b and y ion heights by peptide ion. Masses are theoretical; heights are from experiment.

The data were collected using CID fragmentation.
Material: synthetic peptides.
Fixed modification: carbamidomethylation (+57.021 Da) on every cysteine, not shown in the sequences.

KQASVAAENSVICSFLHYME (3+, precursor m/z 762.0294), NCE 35
[257.161 1] b2;
[279.101 1] y2;
[290.115 1] y4++;
[293.171 1] b6++;
[328.198 1] b3;
[393.211 1] b8++;
[415.230 1] b4;
[420.191 1] y6++;
[442.164 2] y3;
[450.233 1] b9++;
[493.749 1] b10++;
[514.298 1] b5;
[543.283 3] b11++;
[543.723 3] y8++;
[579.223 4] y4;
[585.336 1] b6;
[599.825 4] b12++;
[600.265 4] y9++;
[649.799 1] y10++;
[656.373 2] b7;
[679.840 4] b13++;
[692.307 4] y5;
[693.315 2] y11++;
[723.356 2] b14++;
[750.336 4] y12++;
[785.415 1] b8;
[796.891 1] b15++;
[814.858 1] y13++;
[839.376 2] y6;
[850.376 1] y14++;
[853.433 4] b16++;
[885.895 1] y15++;
[899.458 1] b9;
[921.962 41] b17++;
[926.408 4] y7;
[935.429 1] y16++;
[986.490 2] b10;
[1003.494 67] b18++;
[1014.464 1] y18++;
[1069.014 100] b19++;
[1078.493 3] y19++;
[1085.559 3] b11;
[1086.438 4] y8;
[1198.643 1] b12;
[1199.522 3] y9;
[1298.591 1] y10;
[1385.623 1] y11;
[1445.705 1] b14;
[1628.708 1] y13

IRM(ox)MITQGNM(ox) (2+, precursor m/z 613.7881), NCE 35
[270.192 10] b2;
[280.096 11] y2;
[331.180 1] b5++;
[337.118 24] y3;
[381.704 3] b6++;
[417.228 13] b3;
[465.176 30] y4;
[531.265 100] b9++;
[548.268 31] b4;
[557.246 6] y9++;
[566.224 60] y5;
[661.352 73] b5;
[679.308 12] y6;
[762.400 52] b6;
[810.348 1] y7;
[890.459 67] b7;
[947.480 17] b8;
[957.384 17] y8;
[1061.523 45] b9;
[1113.485 1] y9

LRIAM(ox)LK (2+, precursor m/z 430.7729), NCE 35
[147.113 31] y1;
[227.660 1] b4++;
[239.638 1] y4++;
[260.197 22] y2;
[270.192 20] b2;
[296.180 1] y5++;
[301.178 17] b5++;
[357.720 6] b6++;
[374.231 7] y6++;
[383.277 4] b3;
[407.232 7] y3;
[454.314 19] b4;
[478.269 9] y4;
[591.353 36] y5;
[601.349 69] b5;
[714.433 100] b6;
[747.455 1] y6